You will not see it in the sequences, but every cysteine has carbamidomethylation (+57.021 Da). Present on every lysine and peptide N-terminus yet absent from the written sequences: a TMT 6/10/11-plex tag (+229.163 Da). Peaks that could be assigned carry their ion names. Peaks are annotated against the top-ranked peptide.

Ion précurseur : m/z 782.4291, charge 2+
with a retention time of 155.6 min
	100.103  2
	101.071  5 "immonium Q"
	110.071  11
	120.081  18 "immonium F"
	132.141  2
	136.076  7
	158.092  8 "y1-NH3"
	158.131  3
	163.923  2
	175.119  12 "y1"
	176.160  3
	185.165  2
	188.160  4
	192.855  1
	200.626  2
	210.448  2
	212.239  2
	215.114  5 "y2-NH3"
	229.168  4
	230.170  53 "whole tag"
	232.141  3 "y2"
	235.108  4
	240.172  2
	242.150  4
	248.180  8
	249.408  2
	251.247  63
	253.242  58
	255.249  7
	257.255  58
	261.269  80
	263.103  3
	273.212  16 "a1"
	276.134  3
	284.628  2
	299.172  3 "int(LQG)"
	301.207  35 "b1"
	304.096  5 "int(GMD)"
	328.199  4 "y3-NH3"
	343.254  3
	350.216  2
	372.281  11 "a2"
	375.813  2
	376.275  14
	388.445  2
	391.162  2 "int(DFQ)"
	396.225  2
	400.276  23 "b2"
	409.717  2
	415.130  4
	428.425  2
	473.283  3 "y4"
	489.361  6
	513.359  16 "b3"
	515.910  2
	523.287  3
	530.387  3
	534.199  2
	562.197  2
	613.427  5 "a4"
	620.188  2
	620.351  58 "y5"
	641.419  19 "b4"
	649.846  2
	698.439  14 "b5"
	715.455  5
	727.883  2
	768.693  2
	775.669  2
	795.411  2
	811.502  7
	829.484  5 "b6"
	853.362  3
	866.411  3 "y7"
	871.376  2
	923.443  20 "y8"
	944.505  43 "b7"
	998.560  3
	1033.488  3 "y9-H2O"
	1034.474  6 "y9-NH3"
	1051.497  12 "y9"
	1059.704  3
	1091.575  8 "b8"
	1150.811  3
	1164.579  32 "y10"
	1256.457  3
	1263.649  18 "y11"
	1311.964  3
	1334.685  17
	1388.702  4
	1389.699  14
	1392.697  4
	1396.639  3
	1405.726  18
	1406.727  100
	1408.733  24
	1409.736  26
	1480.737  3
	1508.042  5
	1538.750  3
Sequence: AVLQGMDFQLGR 0.99
Mods: only the fixed ones; Chemical formula: C66[13C]4H115N18[15N]O19S; Calculated monoisotopic mass: 1562.8442 Da; Precursor mass error: -0.3 ppm; Intensity explained: 42%; Bonds covered: 10 of 11; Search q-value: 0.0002; Species: Mytilus galloprovincialis; Precursor neutral mass: 1562.844 Da

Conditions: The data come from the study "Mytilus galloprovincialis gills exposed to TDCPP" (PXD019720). Taxon: Mytilus galloprovincialis. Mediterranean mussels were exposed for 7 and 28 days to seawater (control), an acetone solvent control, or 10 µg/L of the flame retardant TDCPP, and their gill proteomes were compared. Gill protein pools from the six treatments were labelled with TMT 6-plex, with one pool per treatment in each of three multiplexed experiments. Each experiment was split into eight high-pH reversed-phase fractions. Experimental condition: run type: fraction series; material: gills; mixed conditions: control, solvent control (acetone) and TDCPP 10 µg/L at 7 and 28 days; extract: high pH reversed-phase peptide fraction; fraction: fraction 7. Digestion protease: trypsin. Source instrument: LTQ Orbitrap Elite.